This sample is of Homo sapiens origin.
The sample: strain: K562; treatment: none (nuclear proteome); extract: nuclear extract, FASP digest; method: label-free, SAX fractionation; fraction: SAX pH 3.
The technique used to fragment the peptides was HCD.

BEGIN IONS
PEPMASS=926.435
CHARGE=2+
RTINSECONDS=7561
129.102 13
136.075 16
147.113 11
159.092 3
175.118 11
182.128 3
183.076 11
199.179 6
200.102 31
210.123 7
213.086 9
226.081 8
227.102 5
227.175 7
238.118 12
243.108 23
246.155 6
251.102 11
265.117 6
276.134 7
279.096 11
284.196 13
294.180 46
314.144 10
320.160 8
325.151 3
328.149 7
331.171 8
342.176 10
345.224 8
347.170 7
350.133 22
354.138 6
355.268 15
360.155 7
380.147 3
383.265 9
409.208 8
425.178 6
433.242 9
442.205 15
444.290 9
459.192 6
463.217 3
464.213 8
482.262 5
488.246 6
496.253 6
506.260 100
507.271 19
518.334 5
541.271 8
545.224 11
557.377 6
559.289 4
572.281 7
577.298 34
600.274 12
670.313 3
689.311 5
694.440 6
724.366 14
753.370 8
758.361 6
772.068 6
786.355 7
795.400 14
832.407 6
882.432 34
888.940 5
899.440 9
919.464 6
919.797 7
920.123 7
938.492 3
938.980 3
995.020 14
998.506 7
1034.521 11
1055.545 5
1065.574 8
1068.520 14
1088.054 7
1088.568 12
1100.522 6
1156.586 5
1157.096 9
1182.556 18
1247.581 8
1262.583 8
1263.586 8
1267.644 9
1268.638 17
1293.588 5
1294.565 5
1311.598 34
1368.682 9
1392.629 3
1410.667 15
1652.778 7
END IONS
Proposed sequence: AQNQVENWSAFAPDFK, 99%
Modifications: none
Monoisotopic mass: 1850.8588 Da
Intensity explained: 48%
Bonds covered: 14 of 15
Species: Homo sapiens
Neutral mass: 1850.855 Da
Labelled peaks: 129.102 = y1-H2O, 147.113 = y1, 159.092 = W immonium, 183.076 = b2-NH3, 200.102 = b2, 213.086 = internal PD, 243.108 = internal QN, 294.180 = y2, 314.144 = b3, 342.176 = internal NQV, 360.155 = internal PDF, 409.208 = y3, 425.178 = b4-NH3, 442.205 = b4, 488.246 = y4-H2O, 506.260 = y4, 541.271 = b5, 559.289 = y5-H2O, 577.298 = y5, 670.313 = b6, 724.366 = y6, 795.400 = y7, 882.432 = y8, 1068.520 = y9, 1182.556 = y10, 1293.588 = y11-H2O, 1294.565 = y11-NH3, 1311.598 = y11, 1410.667 = y12, 1652.778 = y14